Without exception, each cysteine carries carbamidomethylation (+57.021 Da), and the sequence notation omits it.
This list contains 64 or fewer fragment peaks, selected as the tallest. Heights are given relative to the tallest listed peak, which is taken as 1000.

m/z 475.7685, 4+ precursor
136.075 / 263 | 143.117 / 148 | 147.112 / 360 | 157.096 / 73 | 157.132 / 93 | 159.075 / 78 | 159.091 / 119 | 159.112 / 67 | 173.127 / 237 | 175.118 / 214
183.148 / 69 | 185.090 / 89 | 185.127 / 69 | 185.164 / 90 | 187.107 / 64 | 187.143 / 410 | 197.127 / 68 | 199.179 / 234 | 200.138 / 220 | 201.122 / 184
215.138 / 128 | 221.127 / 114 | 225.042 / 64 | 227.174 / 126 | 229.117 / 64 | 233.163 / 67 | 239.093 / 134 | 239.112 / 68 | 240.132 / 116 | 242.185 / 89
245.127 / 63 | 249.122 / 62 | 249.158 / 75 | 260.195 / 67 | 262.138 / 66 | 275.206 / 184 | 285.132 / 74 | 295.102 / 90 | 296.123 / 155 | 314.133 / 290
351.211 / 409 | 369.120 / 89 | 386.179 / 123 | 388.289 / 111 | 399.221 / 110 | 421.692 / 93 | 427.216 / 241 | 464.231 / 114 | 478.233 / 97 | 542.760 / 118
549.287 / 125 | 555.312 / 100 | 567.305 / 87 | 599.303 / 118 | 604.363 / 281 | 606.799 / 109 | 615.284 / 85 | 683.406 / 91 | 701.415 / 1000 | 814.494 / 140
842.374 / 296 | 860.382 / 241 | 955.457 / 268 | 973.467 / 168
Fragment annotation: {"147.112": "y1", "157.096": "internal PS-CO", "159.075": "internal TG", "173.127": "internal SL-CO", "185.090": "internal PS", "199.179": "internal LL-CO", "201.122": "internal SL", "221.127": "a2", "227.174": "internal LL", "239.112": "internal HT", "242.185": "internal IK", "249.122": "b2", "275.206": "y2", "285.132": "internal FH", "296.123": "internal PSE-H2O", "314.133": "internal PSE", "351.211": "y6++", "386.179": "b3", "388.289": "y3", "421.692": "b8-H2O++", "427.216": "internal LPSE", "478.233": "b9-H2O++", "555.312": "internal PSEIK", "604.363": "y5", "615.284": "b5", "683.406": "y6-H2O", "701.415": "y6", "814.494": "y7", "842.374": "b8-H2O", "860.382": "b8", "955.457": "b9-H2O", "973.467": "b9"}
What it could be:
1) TFHTQTGSLLLPSEIKK - 99%
PTMs: none; Elemental formula: C86H142N22O26; Mass error: -0.9 ppm; Bond coverage: 11 of 16; From protein: DNA helicase (XRCC6, A0A671TZ73); Protein positions: 324-340; Stretches of unproven order: T1-F2, T4-Q5, T6-S8, S13-E14

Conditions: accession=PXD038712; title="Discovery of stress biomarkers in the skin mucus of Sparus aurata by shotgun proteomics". Species of origin: Sparus aurata. Experimental condition: material: skin mucus; treatment: hypoxia. Proteolytic enzyme: trypsin. Source instrument: Q Exactive.